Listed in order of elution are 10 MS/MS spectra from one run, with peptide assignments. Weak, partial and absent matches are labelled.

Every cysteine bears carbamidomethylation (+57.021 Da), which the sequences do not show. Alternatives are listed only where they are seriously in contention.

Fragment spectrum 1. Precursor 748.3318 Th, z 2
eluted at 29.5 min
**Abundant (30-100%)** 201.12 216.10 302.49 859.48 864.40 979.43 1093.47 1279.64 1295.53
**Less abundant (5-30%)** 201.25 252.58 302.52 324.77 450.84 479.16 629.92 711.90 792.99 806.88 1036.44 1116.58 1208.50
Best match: TVSDGGDGSSSEEIR
Estimated probability: 0.90
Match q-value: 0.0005
Protein match: Contactin-6 (CNTN6, Q9UQ52)
Peak identities: 1295.53 [y13], 1093.47 [y11], 979.43 [y9], 201.12 [b2], 864.40 [y8], 1036.44 [y10], 1208.50 [y12]

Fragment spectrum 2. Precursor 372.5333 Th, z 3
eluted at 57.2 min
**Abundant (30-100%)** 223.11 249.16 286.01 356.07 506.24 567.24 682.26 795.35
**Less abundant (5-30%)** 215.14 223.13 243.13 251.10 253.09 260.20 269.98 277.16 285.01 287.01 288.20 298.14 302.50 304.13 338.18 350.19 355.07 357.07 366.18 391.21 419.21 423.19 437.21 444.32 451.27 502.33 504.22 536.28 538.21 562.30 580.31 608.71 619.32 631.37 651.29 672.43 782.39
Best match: DHIAVELYR
Estimated probability: 0.90
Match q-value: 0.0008
Protein match: Slit homolog 2 protein (SLIT2, O94813)
Peak identities: 366.18 [b3], 437.21 [b4], 253.09 [b2], 338.18 [y2], 580.31 [y4], 451.27 [y3], 536.28 [b5], 562.30 [y4-H2O], 419.21 [b4-H2O]

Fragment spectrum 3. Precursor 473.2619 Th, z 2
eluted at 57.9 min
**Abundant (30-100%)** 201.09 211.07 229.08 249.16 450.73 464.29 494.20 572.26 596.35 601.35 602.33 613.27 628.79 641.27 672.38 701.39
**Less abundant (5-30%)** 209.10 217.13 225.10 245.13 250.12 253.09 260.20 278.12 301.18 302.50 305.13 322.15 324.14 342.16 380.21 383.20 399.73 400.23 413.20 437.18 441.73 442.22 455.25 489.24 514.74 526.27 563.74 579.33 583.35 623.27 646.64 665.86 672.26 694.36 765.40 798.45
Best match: FPVLEGQR
Estimated probability: 0.90
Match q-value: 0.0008
Protein match: Sulfhydryl oxidase 1 (QSOX1, O00391)
Peak identities: 602.33 [y5], 701.39 [y6], 400.23 [y7²⁺ iso1], 399.73 [y7²⁺], 489.24 [y4], 798.45 [y7], 245.13 [b2], 217.13 [a2]

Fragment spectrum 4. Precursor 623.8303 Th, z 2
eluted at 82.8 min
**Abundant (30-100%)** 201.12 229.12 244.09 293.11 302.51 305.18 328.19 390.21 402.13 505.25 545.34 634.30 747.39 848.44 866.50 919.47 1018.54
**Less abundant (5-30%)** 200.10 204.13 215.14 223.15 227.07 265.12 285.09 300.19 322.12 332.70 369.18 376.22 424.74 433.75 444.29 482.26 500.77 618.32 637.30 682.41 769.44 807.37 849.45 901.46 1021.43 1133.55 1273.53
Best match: LDVATLEEATGK
Estimated probability: 0.99
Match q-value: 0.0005
Protein match: Ephrin type-A receptor 7 (EPHA7, Q15375)
Peak identities: 919.47 [y9], 848.44 [y8], 229.12 [b2], 634.30 [y6], 201.12 [a2], 305.18 [y3], 328.19 [b3], 747.39 [y7], 1018.54 [y10], 376.22 [y4], 1133.55 [y11], 901.46 [y9-H2O], 204.13 [y2], 482.26 [b5-H2O], 215.14 [TL internal], 300.19 [a3], 500.77 [y10-H2O²⁺]

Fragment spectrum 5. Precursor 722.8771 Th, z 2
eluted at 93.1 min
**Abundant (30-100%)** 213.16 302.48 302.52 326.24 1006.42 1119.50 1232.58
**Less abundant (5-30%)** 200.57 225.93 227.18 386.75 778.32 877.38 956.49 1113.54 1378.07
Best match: LVLLEDEEEDLK
Estimated probability: 0.90
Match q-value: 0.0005
Protein match: A disintegrin and metalloproteinase with thrombospondin motifs 7 (ADAMTS7, Q9UKP4)
Peak identities: 213.16 [b2], 1006.42 [y8], 1232.58 [y10], 1119.50 [y9], 326.24 [b3], 877.38 [y7], 227.18 [LL internal]

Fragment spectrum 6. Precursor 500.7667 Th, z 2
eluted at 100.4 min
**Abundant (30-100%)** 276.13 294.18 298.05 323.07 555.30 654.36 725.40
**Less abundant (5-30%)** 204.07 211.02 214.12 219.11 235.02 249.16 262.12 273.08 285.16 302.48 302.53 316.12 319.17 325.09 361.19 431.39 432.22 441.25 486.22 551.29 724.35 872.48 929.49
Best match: AGFAVNFFK
Estimated probability: 0.99
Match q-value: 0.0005
Protein match: Bone morphogenetic protein 1 (BMP1, P13497)
Peak identities: 725.40 [y6], 654.36 [y5], 276.13 [b3], 555.30 [y4], 294.18 [y2], 285.16 [AVN internal], 219.11 [FA internal], 432.22 [FAVN internal], 929.49 [y8], 214.12 [VN internal], 441.25 [y3], 872.48 [y7], 262.12 [NF internal], 361.19 [VNF internal], 319.17 [y5-NH3²⁺]

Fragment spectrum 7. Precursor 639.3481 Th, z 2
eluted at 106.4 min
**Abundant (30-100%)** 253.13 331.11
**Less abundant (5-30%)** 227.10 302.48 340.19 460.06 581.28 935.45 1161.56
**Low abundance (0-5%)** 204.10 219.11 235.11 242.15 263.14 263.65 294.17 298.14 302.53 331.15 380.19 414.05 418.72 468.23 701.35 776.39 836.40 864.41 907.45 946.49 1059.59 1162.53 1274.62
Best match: FALGLVQSEWK
Estimated probability: 0.90
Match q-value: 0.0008
Protein match: Protocadherin Fat 3 (FAT3, Q8TDW7)
Peak identities: 946.49 [y8], 776.39 [y6], 1059.59 [y9], 219.11 [b2], 380.19 [y6-NH3²⁺]

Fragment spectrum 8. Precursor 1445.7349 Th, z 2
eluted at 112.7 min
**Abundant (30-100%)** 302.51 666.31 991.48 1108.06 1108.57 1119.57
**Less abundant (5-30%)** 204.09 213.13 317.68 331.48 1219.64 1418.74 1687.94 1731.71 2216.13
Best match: FAIQTDPNSNDGLVTVVKPIDFETNR
Estimated probability: 0.60
Close rivals: something unlisted (0.40)
Peak identities: 991.48 [y8], 1108.57 [y20²⁺ iso1], 1119.57 [y9], 1108.06 [y20²⁺], 666.31 [y5], 1418.74 [y12], 1687.94 [y15]

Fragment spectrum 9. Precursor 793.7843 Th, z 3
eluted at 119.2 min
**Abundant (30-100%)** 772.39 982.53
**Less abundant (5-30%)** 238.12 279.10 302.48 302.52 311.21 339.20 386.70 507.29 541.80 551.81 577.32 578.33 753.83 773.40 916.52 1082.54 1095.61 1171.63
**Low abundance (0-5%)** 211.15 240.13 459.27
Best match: APAVPAPIQAPSAILPLPGQSVER
Estimated probability: 0.90
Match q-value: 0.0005
Protein match: Isoform 2 of Inter-alpha-trypsin inhibitor heavy chain H4 (ITIH4, Q14624-2)
Peak identities: 982.53 [y9], 772.39 [y7], 1171.63 [b13], 916.52 [b10], 386.70 [y7²⁺], 339.20 [b4], 1095.61 [y10], 507.29 [b6], 240.13 [b3]

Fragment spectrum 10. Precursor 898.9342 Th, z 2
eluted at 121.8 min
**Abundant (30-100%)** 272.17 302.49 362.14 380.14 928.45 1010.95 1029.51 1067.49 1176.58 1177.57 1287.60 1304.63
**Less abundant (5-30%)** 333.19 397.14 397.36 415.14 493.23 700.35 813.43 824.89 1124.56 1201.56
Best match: DTYLQFTDLQNWPR
Estimated probability: 0.99
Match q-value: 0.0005
Protein match: Slit homolog 1 protein (SLIT1, O75093)
Peak identities: 362.14 [b3-H2O], 1176.58 [y9], 1029.51 [y8], 272.17 [y2], 1304.63 [y10], 1287.60 [y10-NH3], 380.14 [b3], 928.45 [y7], 493.23 [b4], 813.43 [y6], 700.35 [y5]

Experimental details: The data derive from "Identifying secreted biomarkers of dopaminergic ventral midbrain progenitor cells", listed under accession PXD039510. The specimen is from Homo sapiens. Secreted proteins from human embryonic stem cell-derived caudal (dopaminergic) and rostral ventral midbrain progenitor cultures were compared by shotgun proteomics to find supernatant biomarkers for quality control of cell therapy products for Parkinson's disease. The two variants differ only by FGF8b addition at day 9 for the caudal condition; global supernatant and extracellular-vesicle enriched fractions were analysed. Experimental condition: method: label-free LC-MS/MS, Q Exactive HF-X. The enzyme used for digestion was trypsin. Fragmentation technique: HCD.